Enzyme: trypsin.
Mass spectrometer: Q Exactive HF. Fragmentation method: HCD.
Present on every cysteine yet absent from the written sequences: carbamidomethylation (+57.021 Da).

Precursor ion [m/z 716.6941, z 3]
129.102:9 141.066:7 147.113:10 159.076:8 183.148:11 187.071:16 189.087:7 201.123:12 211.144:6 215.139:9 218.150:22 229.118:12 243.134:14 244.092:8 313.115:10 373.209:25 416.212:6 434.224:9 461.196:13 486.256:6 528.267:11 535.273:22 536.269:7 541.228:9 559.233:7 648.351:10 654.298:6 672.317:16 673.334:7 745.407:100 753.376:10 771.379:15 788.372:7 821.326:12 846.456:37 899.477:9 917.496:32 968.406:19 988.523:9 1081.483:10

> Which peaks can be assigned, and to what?
147.11 = y1 | 218.15 = y2 | 434.22 = y4 | 535.27 = y5 | 648.35 = y6 | 745.41 = y7 | 373.21 = y7++ | 846.46 = y8 | 917.50 = y9 | 988.52 = y10 | 187.07 = b2 | 244.09 = b3 | 559.23 = b6 | 672.32 = b7 | 771.38 = b8 | 129.10 = y1-H2O | 201.12 = y2-NH3 | 416.21 = y4-H2O | 899.48 = y9-H2O | 486.26 = y10-NH3++ | 313.12 = b4-H2O | 541.23 = b6-H2O | 753.38 = b8-H2O | 159.08 = a2 | 183.15 = internal-PL-CO | 189.09 = internal-ST | 211.14 = internal-PL | 215.14 = internal-LT | 229.12 = internal-LD | 528.27 = internal-PLTTD

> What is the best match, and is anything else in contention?
ADGSLDLVSTSNAATPLTTDAK
Probability correct: 99%

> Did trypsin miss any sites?
Count: 0.

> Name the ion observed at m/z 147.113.
Identity of m/z 147.113: y1 - the last residue (K), charge 1+.

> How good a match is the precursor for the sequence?
Computed m/z 716.6937, giving +0.5 ppm error.

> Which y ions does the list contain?
y1, y2, y4, y5, y6, y7, y8, y9 and y10.